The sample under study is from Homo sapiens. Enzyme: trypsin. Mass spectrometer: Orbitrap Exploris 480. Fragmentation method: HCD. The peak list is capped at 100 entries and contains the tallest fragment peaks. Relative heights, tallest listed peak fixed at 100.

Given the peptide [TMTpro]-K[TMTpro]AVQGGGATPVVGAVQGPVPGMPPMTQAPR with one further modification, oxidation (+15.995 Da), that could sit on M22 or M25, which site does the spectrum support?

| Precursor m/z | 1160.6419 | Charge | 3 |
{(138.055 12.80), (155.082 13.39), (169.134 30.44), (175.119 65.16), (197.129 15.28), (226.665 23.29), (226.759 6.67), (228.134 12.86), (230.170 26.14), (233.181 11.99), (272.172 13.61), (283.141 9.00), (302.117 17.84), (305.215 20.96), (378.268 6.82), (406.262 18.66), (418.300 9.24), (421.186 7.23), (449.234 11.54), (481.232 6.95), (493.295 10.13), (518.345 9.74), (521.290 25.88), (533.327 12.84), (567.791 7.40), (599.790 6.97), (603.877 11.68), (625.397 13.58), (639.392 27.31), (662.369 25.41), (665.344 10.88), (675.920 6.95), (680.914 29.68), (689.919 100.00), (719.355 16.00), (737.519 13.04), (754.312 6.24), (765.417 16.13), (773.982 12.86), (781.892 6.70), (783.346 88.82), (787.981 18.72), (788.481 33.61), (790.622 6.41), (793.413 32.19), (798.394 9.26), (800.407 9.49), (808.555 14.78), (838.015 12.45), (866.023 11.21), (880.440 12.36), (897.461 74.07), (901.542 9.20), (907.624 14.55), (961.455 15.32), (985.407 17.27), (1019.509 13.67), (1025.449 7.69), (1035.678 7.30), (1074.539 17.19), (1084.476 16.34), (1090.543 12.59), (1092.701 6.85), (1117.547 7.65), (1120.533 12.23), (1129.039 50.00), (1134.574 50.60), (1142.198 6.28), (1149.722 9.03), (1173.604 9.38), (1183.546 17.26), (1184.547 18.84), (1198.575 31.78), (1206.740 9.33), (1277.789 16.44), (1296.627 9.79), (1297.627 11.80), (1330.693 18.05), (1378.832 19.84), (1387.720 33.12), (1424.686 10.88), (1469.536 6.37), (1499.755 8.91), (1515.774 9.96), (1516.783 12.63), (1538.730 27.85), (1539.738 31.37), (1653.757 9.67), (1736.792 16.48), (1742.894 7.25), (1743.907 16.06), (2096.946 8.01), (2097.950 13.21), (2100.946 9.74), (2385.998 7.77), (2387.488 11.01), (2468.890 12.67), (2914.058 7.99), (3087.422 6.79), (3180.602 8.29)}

Ion(s) y8^2 at 449.234, y7 at 800.407 and y8 at 897.461: match for M22, no match for M25. [TMTpro]-K[TMTpro]AVQGGGATPVVGAVQGPVPGM[Oxidation]PPMTQAPR, with M22 as the site.

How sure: 99%
Peak identities:
175.119 → y1 +R
272.172 → y2 +P
800.407 → y7
897.461 → y8 +P
449.234 → y8^2
1198.575 → y11 +PGM[Oxidation]
599.790 → y11^2
1297.627 → y12 +V
737.519 → b1 +[TMTpro]-K[TMTpro]
808.555 → b2 +A
907.624 → b3 +V
1035.678 → b4 +Q
518.345 → b4^2
1092.701 → b5 +G
1149.722 → b6 +G
1206.740 → b7 +G
603.877 → b7^2
1277.789 → b8 +A
639.392 → b8^2
1378.832 → b9 +T
689.919 → b9^2
787.981 → b11^2 +PV
866.023 → b13^2 +VG
901.542 → b14^2 +A
880.440 → y8-NH3
1134.574 → y11-CH4SO
567.791 → y11-CH4SO^2
1330.693 → y13-CH4SO
1387.720 → y14-CH4SO
1515.774 → y15-CH4SO
1742.894 → y18-CH4SO
680.914 → b9-H2O^2
228.134 → internal VGA
283.141 → internal QGP
302.117 → internal PGM[Oxidation]
305.215 → cleaved tag
788.481 → b11^2 M+1
1516.783 → y15-CH4SO M+1